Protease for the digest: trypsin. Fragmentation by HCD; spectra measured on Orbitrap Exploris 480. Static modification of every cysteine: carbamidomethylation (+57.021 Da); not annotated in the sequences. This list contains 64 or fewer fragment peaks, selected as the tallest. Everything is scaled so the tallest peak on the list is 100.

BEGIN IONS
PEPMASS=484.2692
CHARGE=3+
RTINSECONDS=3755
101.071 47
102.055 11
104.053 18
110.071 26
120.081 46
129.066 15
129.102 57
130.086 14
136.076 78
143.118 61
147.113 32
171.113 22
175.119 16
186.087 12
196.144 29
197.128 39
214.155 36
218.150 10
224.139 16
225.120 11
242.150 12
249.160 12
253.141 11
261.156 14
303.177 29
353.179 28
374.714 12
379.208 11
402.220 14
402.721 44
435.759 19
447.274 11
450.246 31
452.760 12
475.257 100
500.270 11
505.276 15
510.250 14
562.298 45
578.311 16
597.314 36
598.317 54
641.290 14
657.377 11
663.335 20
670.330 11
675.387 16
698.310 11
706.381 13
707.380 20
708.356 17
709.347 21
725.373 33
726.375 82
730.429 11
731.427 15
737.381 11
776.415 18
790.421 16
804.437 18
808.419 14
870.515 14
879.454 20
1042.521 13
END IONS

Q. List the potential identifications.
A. LYKEEILGPFNK
Estimated confidence: 0.99
Alternatives: none in contention

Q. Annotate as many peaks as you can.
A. imm. E 102.055; imm. F 120.081; y1-H2O 129.102; y1-NH3 130.086; imm. Y 136.076; y1 147.113; a2 249.160; y4(2+) 253.141; y2 261.156; y8-H2O(2+) 450.246; int(KEEI) 500.270; y4 505.276; y5 562.298; b5 663.335; y6 675.387; b6 776.415

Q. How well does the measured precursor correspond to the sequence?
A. The calculated m/z equals 484.2695; accordingly, the error equals -0.7 ppm.